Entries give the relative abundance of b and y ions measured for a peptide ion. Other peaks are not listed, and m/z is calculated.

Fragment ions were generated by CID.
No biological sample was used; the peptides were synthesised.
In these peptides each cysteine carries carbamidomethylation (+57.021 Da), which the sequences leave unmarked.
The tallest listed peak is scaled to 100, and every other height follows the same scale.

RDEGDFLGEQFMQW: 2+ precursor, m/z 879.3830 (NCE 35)
1553.67, int 5 <b13>
1486.63, int 1 <y12>
1425.61, int 40 <b12>
1357.59, int 2 <y11>
1300.57, int 1 <y10>
1294.57, int 31 <b11>
1185.54, int 7 <y9>
1147.50, int 35 <b10>
1038.47, int 11 <y8>
1019.44, int 37 <b9>
925.39, int 21 <y7>
890.40, int 10 <b8>
868.37, int 1 <y6>
833.38, int 52 <b7>
777.34, int 100 <b13^2>
739.32, int 15 <y5>
720.29, int 18 <b6>
713.31, int 16 <b12^2>
647.79, int 12 <b11^2>
611.26, int 8 <y4>
574.25, int 4 <b10^2>
573.23, int 13 <b5>
510.23, int 1 <b9^2>
464.20, int 6 <y3>
458.20, int 1 <b4>
417.19, int 1 <b7^2>
401.18, int 2 <b3>
333.16, int 8 <y2>
272.14, int 1 <b2>

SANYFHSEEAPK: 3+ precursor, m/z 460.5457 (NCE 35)
1136.46, int 1 <b10>
1065.43, int 1 <b9>
944.45, int 1 <y8>
807.34, int 1 <b7>
797.38, int 1 <y7>
720.31, int 1 <b6>
660.32, int 1 <y6>
646.80, int 6 <y11^2>
617.26, int 1 <b11^2>
611.28, int 100 <y10^2>
583.25, int 1 <b5>
573.29, int 1 <y5>
568.74, int 1 <b10^2>
554.26, int 10 <y9^2>
533.22, int 1 <b9^2>
472.73, int 6 <y8^2>
468.70, int 1 <b8^2>
444.25, int 1 <y4>
436.18, int 1 <b4>
404.17, int 1 <b7^2>
399.19, int 1 <y7^2>
360.66, int 1 <b6^2>
330.66, int 1 <y6^2>
315.20, int 1 <y3>
273.12, int 1 <b3>
244.17, int 1 <y2>
222.63, int 1 <y4^2>
159.08, int 5 <b2>
158.10, int 1 <y3^2>
147.11, int 1 <y1>

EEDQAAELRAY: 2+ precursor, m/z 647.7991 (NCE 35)
1165.55, int 1 <y10>
1113.52, int 6 <b10>
1042.48, int 21 <b9>
1036.51, int 14 <y9>
921.48, int 6 <y8>
886.38, int 15 <b8>
793.42, int 36 <y7>
773.29, int 15 <b7>
722.38, int 61 <y6>
651.35, int 3 <y5>
583.28, int 1 <y10^2>
573.22, int 12 <b5>
557.26, int 41 <b10^2>
522.30, int 100 <y4>
518.76, int 2 <y9^2>
502.18, int 5 <b4>
461.24, int 2 <y8^2>
409.22, int 63 <y3>
397.21, int 1 <y7^2>
374.12, int 1 <b3>
361.70, int 1 <y6^2>
326.18, int 1 <y5^2>
259.09, int 3 <b2>
253.12, int 22 <y2>
182.08, int 1 <y1>

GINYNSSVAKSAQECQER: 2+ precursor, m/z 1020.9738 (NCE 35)
1870.83, int 1 <y16>
1866.83, int 5 <b17>
1756.79, int 2 <y15>
1737.79, int 1 <b16>
1609.73, int 1 <b15>
1593.73, int 11 <y14>
1479.69, int 20 <y13>
1449.70, int 9 <b14>
1392.65, int 23 <y12>
1320.65, int 5 <b13>
1305.62, int 21 <y11>
1206.55, int 87 <y10>
1192.60, int 6 <b12>
1135.52, int 52 <y9>
1121.56, int 11 <b11>
1034.53, int 2 <b10>
1007.42, int 100 <y8>
992.46, int 2 <y17^2>
933.92, int 1 <b17^2>
920.39, int 37 <y7>
906.43, int 6 <b9>
878.90, int 19 <y15^2>
849.35, int 18 <y6>
835.39, int 5 <b8>
797.37, int 10 <y14^2>
740.35, int 4 <y13^2>
736.33, int 3 <b7>
725.35, int 1 <b14^2>
721.29, int 16 <y5>
696.83, int 2 <y12^2>
653.31, int 1 <y11^2>
649.29, int 2 <b6>
603.78, int 1 <y10^2>
592.25, int 19 <y4>
568.26, int 1 <y9^2>
562.26, int 2 <b5>
561.28, int 1 <b11^2>
448.22, int 2 <b4>
432.22, int 2 <y3>
304.16, int 1 <y2>
285.16, int 1 <b3>

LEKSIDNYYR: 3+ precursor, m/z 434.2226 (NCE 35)
1058.53, int 1 <y8>
963.48, int 1 <b8>
930.43, int 3 <y7>
843.40, int 1 <y6>
800.41, int 4 <b7>
730.32, int 6 <y5>
686.37, int 12 <b6>
615.29, int 22 <y4>
594.29, int 100 <y9^2>
571.34, int 5 <b5>
563.77, int 5 <b9^2>
529.77, int 100 <y8^2>
501.25, int 42 <y3>
482.24, int 7 <b8^2>
465.72, int 1 <y7^2>
458.26, int 2 <b4>
422.20, int 21 <y6^2>
400.71, int 7 <b7^2>
371.23, int 1 <b3>
365.66, int 5 <y5^2>
343.69, int 24 <b6^2>
338.18, int 58 <y2>
308.15, int 7 <y4^2>
286.18, int 1 <b5^2>
251.13, int 5 <y3^2>
243.13, int 26 <b2>
186.12, int 1 <b3^2>
175.12, int 5 <y1>
169.59, int 1 <y2^2>

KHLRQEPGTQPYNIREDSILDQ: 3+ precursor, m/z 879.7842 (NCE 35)
1748.84, int 1 <y15>
1691.82, int 1 <y14>
1590.78, int 1 <y13>
1549.79, int 1 <b13>
1462.72, int 18 <y12>
1435.74, int 1 <b12>
1365.66, int 2 <y11>
1272.68, int 2 <b11>
1255.13, int 21 <y21^2>
1246.14, int 71 <b21^2>
1202.60, int 15 <y10>
1188.62, int 100 <b20^2>
1186.60, int 14 <y20^2>
1175.63, int 16 <b10>
1132.08, int 93 <b19^2>
1130.05, int 9 <y19^2>
1088.56, int 7 <y9>
1075.54, int 15 <b18^2>
1047.57, int 9 <b9>
1032.02, int 30 <b17^2>
987.97, int 3 <y17^2>
975.47, int 11 <y8>
974.51, int 6 <b16^2>
946.52, int 7 <b8>
923.45, int 30 <y16^2>
909.99, int 6 <b15^2>
889.50, int 3 <b7>
846.42, int 17 <y14^2>
819.37, int 15 <y7>
792.45, int 52 <b6>
775.40, int 16 <b13^2>
731.86, int 14 <y12^2>
718.38, int 9 <b12^2>
690.33, int 2 <y6>
683.34, int 4 <y11^2>
663.40, int 5 <b5>
588.32, int 35 <b10^2>
575.30, int 6 <y5>
544.78, int 2 <y9^2>
535.35, int 4 <b4>
524.29, int 8 <b9^2>
488.27, int 3 <y4>
488.24, int 3 <y8^2>
445.25, int 2 <b7^2>
396.73, int 1 <b6^2>
379.25, int 1 <b3>
375.19, int 7 <y3>
332.21, int 1 <b5^2>
266.16, int 1 <b2>
262.10, int 4 <y2>

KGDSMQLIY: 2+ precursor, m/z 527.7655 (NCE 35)
926.43, int 1 <y8>
873.45, int 100 <b8>
760.37, int 33 <b7>
754.38, int 1 <y6>
667.35, int 1 <y5>
647.28, int 5 <b6>
536.31, int 1 <y4>
519.22, int 9 <b5>
437.23, int 59 <b8^2>
408.25, int 2 <y3>
388.18, int 1 <b4>
380.69, int 10 <b7^2>
324.14, int 1 <b6^2>
301.15, int 1 <b3>
295.17, int 8 <y2>
260.12, int 1 <b5^2>
186.12, int 1 <b2>
182.08, int 32 <y1>

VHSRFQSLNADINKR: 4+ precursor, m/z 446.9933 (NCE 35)
1140.59, int 1 <b10>
1030.56, int 1 <y9>
955.51, int 1 <b8>
943.53, int 1 <y8>
843.45, int 1 <y14^2>
842.43, int 1 <b7>
830.45, int 1 <y7>
805.92, int 1 <b14^2>
774.92, int 1 <y13^2>
755.39, int 1 <b6>
731.40, int 1 <y12^2>
716.40, int 1 <y6>
684.85, int 1 <b12^2>
653.35, int 1 <y11^2>
645.37, int 3 <y5>
628.31, int 19 <b11^2>
627.34, int 1 <b5>
579.81, int 1 <y10^2>
570.80, int 6 <b10^2>
562.63, int 22 <y14^3>
537.62, int 1 <b14^3>
535.28, int 5 <b9^2>
530.34, int 4 <y4>
516.95, int 100 <y13^3>
515.79, int 3 <y9^2>
494.92, int 1 <b13^3>
487.94, int 2 <y12^3>
480.27, int 1 <b4>
478.26, int 2 <b8^2>
472.27, int 1 <y8^2>
435.90, int 3 <y11^3>
421.72, int 1 <b7^2>
419.21, int 2 <b11^3>
417.26, int 11 <y3>
415.73, int 3 <y7^2>
386.88, int 6 <y10^3>
378.20, int 1 <b6^2>
358.71, int 2 <y6^2>
357.19, int 1 <b9^3>
344.19, int 1 <y9^3>
324.17, int 1 <b3>
323.19, int 2 <y5^2>
319.18, int 1 <b8^3>
315.18, int 1 <y8^3>
314.17, int 1 <b5^2>
303.21, int 2 <y2>
281.48, int 1 <b7^3>
277.49, int 1 <y7^3>
265.67, int 19 <y4^2>
252.47, int 1 <b6^3>
240.64, int 1 <b4^2>
237.13, int 11 <b2>
215.79, int 1 <y5^3>
209.78, int 1 <b5^3>
209.13, int 3 <y3^2>
177.45, int 1 <y4^3>
175.12, int 2 <y1>
152.11, int 1 <y2^2>

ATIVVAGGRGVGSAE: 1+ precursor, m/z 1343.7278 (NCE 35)
1272.69, int 5 <y14>
1196.67, int 81 <b14>
1171.64, int 19 <y13>
1125.64, int 25 <b13>
1058.56, int 16 <y12>
1038.61, int 20 <b12>
981.58, int 14 <b11>
959.49, int 22 <y11>
882.52, int 14 <b10>
860.42, int 21 <y10>
825.49, int 100 <b9>
789.38, int 24 <y9>
732.36, int 10 <y8>
675.34, int 9 <y7>
669.39, int 4 <b8>
612.37, int 4 <b7>
555.35, int 6 <b6>
519.24, int 3 <y6>
484.31, int 8 <b5>
462.22, int 1 <y5>
385.24, int 1 <b4>

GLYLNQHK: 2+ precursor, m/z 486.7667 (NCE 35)
826.42, int 11 <b7>
802.42, int 38 <y6>
689.36, int 1 <b6>
639.36, int 41 <y5>
561.30, int 1 <b5>
526.27, int 36 <y4>
458.26, int 4 <y7^2>
447.26, int 4 <b4>
412.23, int 3 <y3>
401.71, int 100 <y6^2>
334.18, int 22 <b3>
320.18, int 1 <y5^2>
284.17, int 4 <y2>
263.64, int 1 <y4^2>
171.11, int 4 <b2>
147.11, int 2 <y1>

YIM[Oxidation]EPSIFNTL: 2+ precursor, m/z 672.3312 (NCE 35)
1212.56, int 9 <b10>
1180.59, int 1 <y10>
1111.51, int 13 <b9>
1067.51, int 1 <y9>
997.47, int 37 <b8>
920.47, int 7 <y8>
850.40, int 100 <b7>
791.43, int 37 <y7>
737.32, int 6 <b6>
694.38, int 1 <y6>
650.29, int 75 <b5>
553.23, int 34 <b4>
494.26, int 65 <y4>
424.19, int 12 <b3>
347.19, int 11 <y3>
277.15, int 7 <b2>
233.15, int 13 <y2>

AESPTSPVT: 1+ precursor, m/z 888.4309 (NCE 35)
817.39, int 1 <y8>
769.37, int 100 <b8>
688.35, int 87 <y7>
670.30, int 15 <b7>
601.32, int 99 <y6>
573.25, int 76 <b6>
504.27, int 1 <y5>
486.22, int 3 <b5>
403.22, int 12 <y4>
385.17, int 7 <b4>
316.19, int 17 <y3>
288.12, int 1 <b3>

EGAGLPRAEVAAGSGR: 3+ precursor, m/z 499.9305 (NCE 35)
1051.55, int 1 <b11>
980.52, int 1 <b10>
881.45, int 1 <b9>
817.42, int 1 <y9>
752.40, int 1 <b8>
746.38, int 1 <y8>
684.87, int 1 <y15^2>
681.37, int 1 <b7>
662.34, int 1 <b15^2>
656.36, int 2 <y14^2>
633.83, int 1 <b14^2>
620.84, int 8 <y13^2>
617.34, int 3 <y7>
592.33, int 3 <y12^2>
590.31, int 1 <b13^2>
561.80, int 9 <b12^2>
535.79, int 100 <y11^2>
526.28, int 6 <b11^2>
525.27, int 1 <b6>
518.27, int 20 <y6>
490.76, int 6 <b10^2>
447.23, int 33 <y5>
441.23, int 1 <b9^2>
428.21, int 4 <b5>
409.21, int 1 <y9^2>
376.19, int 48 <y4>
373.69, int 1 <y8^2>
341.19, int 1 <b7^2>
319.17, int 5 <y3>
315.13, int 1 <b4>
309.17, int 3 <y7^2>
259.64, int 6 <y6^2>
258.11, int 1 <b3>
232.14, int 2 <y2>
224.12, int 2 <y5^2>
187.07, int 1 <b2>
175.12, int 1 <y1>